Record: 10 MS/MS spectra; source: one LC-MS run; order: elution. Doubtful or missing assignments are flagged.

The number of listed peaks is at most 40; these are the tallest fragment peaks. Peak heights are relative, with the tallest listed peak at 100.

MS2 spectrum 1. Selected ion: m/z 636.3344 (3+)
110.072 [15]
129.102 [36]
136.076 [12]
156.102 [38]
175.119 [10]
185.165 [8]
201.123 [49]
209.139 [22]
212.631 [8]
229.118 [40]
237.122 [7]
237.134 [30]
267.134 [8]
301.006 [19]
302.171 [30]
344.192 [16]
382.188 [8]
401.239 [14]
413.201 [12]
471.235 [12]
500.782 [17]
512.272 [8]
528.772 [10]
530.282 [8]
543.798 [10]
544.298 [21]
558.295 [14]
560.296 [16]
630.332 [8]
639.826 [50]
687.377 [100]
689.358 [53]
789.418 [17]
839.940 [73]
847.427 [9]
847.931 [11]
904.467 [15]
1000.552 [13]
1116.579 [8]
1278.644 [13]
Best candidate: VETK[Lactyl]VYDGQKPGTSGLR (confidence 0.90)
Modifications: lactylation on K4
Fragment matches:
y1	175.119
y7	687.377
y7++	344.192
y10	1000.552
y10++	500.782
y11++	558.295
y12	1278.644
y12++	639.826
y13++	689.358
y14++	789.418
y15++	839.940
y15+++	560.296
y16++	904.467
b2	229.118
b4	530.282
b4-H2O	512.272
a2	201.123
a3	302.171
precursor-H2O+++	630.332
int(TK[Lactyl]V)	401.239
Y immonium	136.076

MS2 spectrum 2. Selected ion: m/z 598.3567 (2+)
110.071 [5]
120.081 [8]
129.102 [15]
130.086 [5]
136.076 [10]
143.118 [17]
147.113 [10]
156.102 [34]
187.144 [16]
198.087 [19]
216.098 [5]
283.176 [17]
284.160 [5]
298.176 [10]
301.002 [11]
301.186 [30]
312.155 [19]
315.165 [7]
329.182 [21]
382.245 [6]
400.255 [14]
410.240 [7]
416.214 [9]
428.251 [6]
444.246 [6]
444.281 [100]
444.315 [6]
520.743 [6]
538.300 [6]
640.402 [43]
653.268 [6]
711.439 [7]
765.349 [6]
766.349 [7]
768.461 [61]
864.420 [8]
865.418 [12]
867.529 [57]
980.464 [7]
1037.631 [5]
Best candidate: GTGIVGAPVPK[Lactyl]K (confidence 0.90)
Modifications: lactylation on K11
Fragment matches:
y1	147.113
y3	444.281
y5	640.402
y6	711.439
y7	768.461
y8	867.529
y10	1037.631
b3	216.098
b4	329.182
b5	428.251
y1-H2O	129.102
y1-NH3	130.086
b3-H2O	198.087
b5-H2O	410.240
b7-H2O	538.300
a4	301.186
a5	400.255
int(PK[Lactyl])	298.176

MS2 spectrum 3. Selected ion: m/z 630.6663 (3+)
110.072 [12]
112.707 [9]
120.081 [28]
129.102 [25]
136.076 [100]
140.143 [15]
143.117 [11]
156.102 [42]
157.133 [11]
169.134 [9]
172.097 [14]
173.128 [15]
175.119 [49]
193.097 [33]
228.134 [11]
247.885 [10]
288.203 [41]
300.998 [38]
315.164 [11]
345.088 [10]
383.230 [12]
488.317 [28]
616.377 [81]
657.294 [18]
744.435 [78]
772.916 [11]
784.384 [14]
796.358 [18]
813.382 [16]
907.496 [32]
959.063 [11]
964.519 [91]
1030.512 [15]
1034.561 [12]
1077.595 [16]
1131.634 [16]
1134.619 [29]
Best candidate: VNNNSQVGLGYQQK[Lactyl]LR (confidence 0.90)
Modifications: lactylation on K14
Fragment matches:
y1	175.119
y2	288.203
y3	488.317
y4	616.377
y5	744.435
y6	907.496
y7	964.519
y8	1077.595
y9	1134.619
b6	657.294
b8	813.382
y13-H2O++	772.916
b8-NH3	796.358
int(QV)	228.134
int(SQV)	315.164
Y immonium	136.076

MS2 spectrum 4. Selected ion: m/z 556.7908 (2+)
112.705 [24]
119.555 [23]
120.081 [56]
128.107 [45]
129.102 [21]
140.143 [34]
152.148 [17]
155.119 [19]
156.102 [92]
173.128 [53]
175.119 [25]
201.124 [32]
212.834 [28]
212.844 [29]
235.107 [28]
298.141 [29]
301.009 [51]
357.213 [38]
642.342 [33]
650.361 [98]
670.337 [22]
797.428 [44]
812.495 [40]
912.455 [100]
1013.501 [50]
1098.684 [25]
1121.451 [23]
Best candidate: VTDFGFAK[Lactyl]R (confidence 0.90)
Modifications: lactylation on K8
Fragment matches:
y1	175.119
y5	650.361
y6	797.428
y7	912.455
y8	1013.501
b2	201.124
b3-H2O	298.141
a2	173.128
F immonium	120.081

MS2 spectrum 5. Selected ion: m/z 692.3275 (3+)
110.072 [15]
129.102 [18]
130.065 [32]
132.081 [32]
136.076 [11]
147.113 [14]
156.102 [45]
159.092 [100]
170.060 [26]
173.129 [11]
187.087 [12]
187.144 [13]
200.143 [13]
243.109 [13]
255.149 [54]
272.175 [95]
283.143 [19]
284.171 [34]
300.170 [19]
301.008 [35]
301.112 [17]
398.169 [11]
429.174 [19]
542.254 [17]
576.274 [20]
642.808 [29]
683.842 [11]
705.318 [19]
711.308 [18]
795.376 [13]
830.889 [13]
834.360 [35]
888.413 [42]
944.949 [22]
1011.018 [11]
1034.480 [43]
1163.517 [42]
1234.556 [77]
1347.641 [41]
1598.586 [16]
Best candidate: WLDANQLAEK[Lactyl]EEYEHK (confidence 0.90)
Modifications: lactylation on K10
Fragment matches:
y1	147.113
y2	284.171
y4	576.274
y5	705.318
y6	834.360
y7	1034.480
y8	1163.517
y9	1234.556
y10	1347.641
y12++	795.376
y13++	830.889
y14++	888.413
y15++	944.949
b2	300.170
y1-H2O	129.102
b6-NH3	711.308
a2	272.175
int(NQ)	243.109
int(DAN)	301.112
int(DANQ)	429.174
H immonium	110.072
Y immonium	136.076
W immonium	159.092

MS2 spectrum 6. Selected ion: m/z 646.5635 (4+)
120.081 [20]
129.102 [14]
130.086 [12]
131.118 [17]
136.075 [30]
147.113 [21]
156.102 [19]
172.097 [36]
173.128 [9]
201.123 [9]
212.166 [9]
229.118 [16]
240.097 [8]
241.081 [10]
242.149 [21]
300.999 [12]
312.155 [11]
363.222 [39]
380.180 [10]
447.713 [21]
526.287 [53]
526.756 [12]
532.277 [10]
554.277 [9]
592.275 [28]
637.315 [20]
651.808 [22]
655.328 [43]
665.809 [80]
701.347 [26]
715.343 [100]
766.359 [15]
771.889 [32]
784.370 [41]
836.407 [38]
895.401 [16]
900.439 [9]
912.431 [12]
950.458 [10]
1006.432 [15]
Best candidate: LQQFFNHHMFVLEQEEYK[hydroxyisobutyryl]K picked at isotope +2 (confidence 0.45); or LQQFFNHHMFVLEQ[Deamidated]EEYK[hydroxyisobutyryl]K picked at isotope +1 (confidence 0.45)
Deamidation and a 13C precursor both add about 1 Da.
Fragment matches (first sequence):
y1	147.113
b2	242.149
b8++	526.756
b9++	592.275
b10++	665.809
b11++	715.343
b12++	771.889
b13++	836.407
b14++	900.439
y1-H2O	129.102
y1-NH3	130.086
y14-H2O++	950.458
F immonium	120.081
Y immonium	136.075

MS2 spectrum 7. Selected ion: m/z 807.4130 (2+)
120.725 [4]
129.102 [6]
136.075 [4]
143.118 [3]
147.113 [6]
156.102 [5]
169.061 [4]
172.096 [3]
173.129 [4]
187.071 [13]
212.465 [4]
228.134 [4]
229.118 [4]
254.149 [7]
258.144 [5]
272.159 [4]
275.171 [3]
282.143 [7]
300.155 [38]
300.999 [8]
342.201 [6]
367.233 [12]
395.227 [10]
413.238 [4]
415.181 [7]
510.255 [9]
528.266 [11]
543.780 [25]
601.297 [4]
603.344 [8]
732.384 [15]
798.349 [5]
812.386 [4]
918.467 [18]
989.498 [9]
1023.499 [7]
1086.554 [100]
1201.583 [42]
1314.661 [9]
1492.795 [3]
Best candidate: EGLLDPAWEK[Lactyl]QQK (confidence 0.90)
Modifications: lactylation on K10
Fragment matches:
y1	147.113
y2	275.171
y4	603.344
y5	732.384
y6	918.467
y7	989.498
y8	1086.554
y8++	543.780
y9	1201.583
y9++	601.297
y10	1314.661
b2	187.071
b3	300.155
b4	413.238
b5	528.266
y1-H2O	129.102
y2-NH3	258.144
b2-H2O	169.061
b3-H2O	282.143
b4-H2O	395.227
b5-H2O	510.255
a3	272.159
int(LD)	229.118
int(LLD)	342.201
int(PAWEK[Lactyl]Q)	812.386

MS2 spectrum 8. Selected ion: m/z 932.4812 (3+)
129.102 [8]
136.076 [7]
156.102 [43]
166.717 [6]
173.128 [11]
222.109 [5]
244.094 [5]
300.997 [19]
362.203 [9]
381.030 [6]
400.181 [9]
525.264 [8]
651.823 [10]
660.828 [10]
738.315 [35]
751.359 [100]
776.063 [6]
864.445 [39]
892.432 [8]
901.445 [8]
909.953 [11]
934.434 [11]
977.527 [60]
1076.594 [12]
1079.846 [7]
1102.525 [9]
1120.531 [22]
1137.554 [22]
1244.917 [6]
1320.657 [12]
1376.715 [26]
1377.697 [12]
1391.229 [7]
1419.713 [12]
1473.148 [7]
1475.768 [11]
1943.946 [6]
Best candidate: NSDGQHVPVSVK[Lactyl]VGDQVLLPEYGGTK (confidence 0.40)
Fragment matches:
y4	362.203
y5	525.264
y7	751.359
y8	864.445
y9	977.527
y10	1076.594
y13	1376.715
y14	1475.768
b7	738.315
b9	934.434
b11	1120.531
b12	1320.657
b12++	660.828
b13	1419.713
b17++	909.953
y1-H2O	129.102
b11-H2O	1102.525
b12-H2O++	651.823
b17-NH3++	901.445
int(DQ)	244.094
int(VGDQ)	400.181
Y immonium	136.076

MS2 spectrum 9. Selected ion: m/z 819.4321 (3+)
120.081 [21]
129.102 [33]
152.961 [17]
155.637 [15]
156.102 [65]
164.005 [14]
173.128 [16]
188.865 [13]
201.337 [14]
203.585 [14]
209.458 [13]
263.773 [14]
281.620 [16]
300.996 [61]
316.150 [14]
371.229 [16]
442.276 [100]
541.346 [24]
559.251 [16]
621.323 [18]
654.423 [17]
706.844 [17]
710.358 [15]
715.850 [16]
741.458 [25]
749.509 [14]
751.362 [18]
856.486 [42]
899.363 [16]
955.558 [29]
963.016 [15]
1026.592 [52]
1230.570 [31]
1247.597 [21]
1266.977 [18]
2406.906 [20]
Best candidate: ESVRDPMQ[Deamidated]TGIK[hydroxyisobutyryl]AVDSLVPIGR picked at isotope +1 (confidence 0.35)
Fragment matches:
y4	442.276
y5	541.346
y6	654.423
y7	741.458
y7++	371.229
y8	856.486
y9	955.558
y10	1026.592
b3	316.150
b12-NH3++	706.844

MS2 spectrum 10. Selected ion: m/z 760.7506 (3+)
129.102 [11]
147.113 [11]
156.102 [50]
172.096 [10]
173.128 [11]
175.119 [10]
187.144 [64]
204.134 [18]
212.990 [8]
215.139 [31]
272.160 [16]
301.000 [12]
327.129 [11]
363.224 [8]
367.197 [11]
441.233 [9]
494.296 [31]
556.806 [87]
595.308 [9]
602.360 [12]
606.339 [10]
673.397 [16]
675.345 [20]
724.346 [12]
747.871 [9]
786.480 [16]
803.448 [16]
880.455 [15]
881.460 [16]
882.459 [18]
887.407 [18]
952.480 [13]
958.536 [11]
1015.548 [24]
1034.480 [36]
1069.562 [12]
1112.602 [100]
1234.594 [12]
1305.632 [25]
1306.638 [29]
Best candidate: VGINYQPPTVVPGGDLAK[Lactyl]VQR (confidence 0.40)
Fragment matches:
y1	175.119
y4	602.360
y5	673.397
y6	786.480
y8	958.536
y9	1015.548
y10	1112.602
y10++	556.806
y11++	606.339
y15++	803.448
b6	675.345
b10	1069.562
b4-NH3	367.197
b9-H2O	952.480
a2	129.102
int(AK[Lactyl])	272.160
int(PGGD)	327.129
int(PPTVV)	494.296

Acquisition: This sample is of Frankliniella sp. BIOUG14947-G11 origin. Whole thrips ground in liquid nitrogen, urea lysis, TCA precipitation, trypsin digestion, anti-L-lactyllysine antibody immunoaffinity enrichment; nanoLC reversed-phase C18, 60 min gradient, Orbitrap data-dependent MS/MS (HCD). The sample: material: whole insect; extract: anti-lactyllysine immunoaffinity enrichment. Enzyme: trypsin. How were the spectra acquired? On Q Exactive HF, using HCD.